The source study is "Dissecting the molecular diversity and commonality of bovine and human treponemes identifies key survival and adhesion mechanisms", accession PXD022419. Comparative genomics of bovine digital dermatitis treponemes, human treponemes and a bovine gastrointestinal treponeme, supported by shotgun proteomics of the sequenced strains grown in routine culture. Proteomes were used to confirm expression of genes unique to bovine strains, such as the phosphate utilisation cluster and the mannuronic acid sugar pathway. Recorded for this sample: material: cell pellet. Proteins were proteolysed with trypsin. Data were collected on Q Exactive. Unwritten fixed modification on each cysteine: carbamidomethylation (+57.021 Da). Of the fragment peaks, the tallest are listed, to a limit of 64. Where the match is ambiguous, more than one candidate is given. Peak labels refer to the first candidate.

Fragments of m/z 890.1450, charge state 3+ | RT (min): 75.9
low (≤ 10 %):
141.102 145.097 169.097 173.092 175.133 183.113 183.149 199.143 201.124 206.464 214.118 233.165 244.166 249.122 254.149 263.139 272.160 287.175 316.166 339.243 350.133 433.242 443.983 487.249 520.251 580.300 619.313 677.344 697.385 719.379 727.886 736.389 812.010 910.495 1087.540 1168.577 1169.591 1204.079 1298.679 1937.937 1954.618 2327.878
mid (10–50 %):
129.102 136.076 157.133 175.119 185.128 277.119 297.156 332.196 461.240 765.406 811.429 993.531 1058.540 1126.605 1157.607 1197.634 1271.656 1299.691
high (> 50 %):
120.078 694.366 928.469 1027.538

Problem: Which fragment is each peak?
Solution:
928.469	y8
1027.538	y9
120.078	imm(F)
694.366	y6
136.076	imm(Y)
765.406	y7
1126.605	y10
1271.656	b12
277.119	int. FE
1157.607	b11
185.128	b2
1197.634	y11
461.240	b4
332.196	b3
157.133	a2
175.119	y1
1058.540	b10
169.097	int. AP
727.886	b14-NH3++
1298.679	y12
736.389	b14++
433.242	a4
214.118	int. VN
316.166	int. PAF
173.092	int. TA
272.160	int. VTA
141.102	int. AP-CO
677.344	y6-NH3
249.122	int. FE-CO
199.143	int. VV
520.251	int. PAFGF
254.149	int. VTA-H2O
183.113	int. VT-H2O
201.124	int. VT
263.139	int. VY
145.097	int. TA-CO

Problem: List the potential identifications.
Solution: {"ALFEPLKDSGVNVTAVVYAPAFGFR": "99%"}